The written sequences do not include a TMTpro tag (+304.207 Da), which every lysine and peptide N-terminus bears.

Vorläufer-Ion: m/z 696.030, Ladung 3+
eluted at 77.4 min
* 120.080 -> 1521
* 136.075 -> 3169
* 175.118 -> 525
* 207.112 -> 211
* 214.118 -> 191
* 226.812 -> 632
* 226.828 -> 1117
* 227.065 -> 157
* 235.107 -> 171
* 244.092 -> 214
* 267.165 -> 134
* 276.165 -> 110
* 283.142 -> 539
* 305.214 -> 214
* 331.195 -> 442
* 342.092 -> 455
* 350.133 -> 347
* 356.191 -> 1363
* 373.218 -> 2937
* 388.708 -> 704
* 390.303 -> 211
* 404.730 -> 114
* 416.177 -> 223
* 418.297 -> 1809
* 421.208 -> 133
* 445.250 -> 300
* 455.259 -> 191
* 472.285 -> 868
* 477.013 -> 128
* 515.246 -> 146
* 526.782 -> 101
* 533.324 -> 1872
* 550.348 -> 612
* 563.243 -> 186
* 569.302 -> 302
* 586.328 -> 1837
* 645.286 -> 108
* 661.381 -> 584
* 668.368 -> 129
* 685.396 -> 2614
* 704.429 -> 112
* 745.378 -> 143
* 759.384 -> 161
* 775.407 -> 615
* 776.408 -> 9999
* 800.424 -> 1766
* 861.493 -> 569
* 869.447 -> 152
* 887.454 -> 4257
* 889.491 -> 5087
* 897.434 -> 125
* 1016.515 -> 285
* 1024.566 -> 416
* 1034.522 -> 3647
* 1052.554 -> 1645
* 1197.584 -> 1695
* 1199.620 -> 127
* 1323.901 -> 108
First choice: LDQDLYFSDVNVPTR [99%]
Elemental formula: C87[13C]7H145N21[15N]2O30
Explained intensity: 87%
Cleavages seen: 14 of 14
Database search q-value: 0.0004
Protein's organism: Bdellovibrio bacteriovorus
Peak annotations:
* 120.08 = immonium F
* 136.08 = immonium Y
* 175.12 = y1
* 207.11 = FS-28 internal
* 214.12 = VN internal
* 235.11 = FS internal
* 244.09 = DQ internal
* 276.17 = y2
* 305.21 = intact tag
* 350.13 = FSD internal
* 356.19 = y3-17
* 373.22 = y3
* 390.30 = a1
* 416.18 = SDVN internal
* 418.30 = b1
* 455.26 = y4-17
* 472.29 = y4
* 533.32 = b2
* 569.30 = y5-17
* 586.33 = y5
* 661.38 = b3
* 668.37 = y6-17
* 685.40 = y6
* 759.38 = b4-17
* 776.41 = b4
* 800.42 = y7
* 861.49 = a5
* 869.45 = y8-18
* 887.45 = y8
* 889.49 = b5
* 1016.52 = y9-18
* 1034.52 = y9
* 1052.55 = b6
* 1197.58 = y10
* 1199.62 = b7

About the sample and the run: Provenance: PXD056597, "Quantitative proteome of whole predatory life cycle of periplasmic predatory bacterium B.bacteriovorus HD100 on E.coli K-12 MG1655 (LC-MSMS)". The specimen is from Bdellovibrio bacteriovorus HD100. Sample details: strain: HD100 and K-12 MG1655; material: cell pellet; genotype: wild type; medium: Ca/HEPES buffer. Digestion enzyme: trypsin. MS/MS acquired on Orbitrap Fusion Lumos.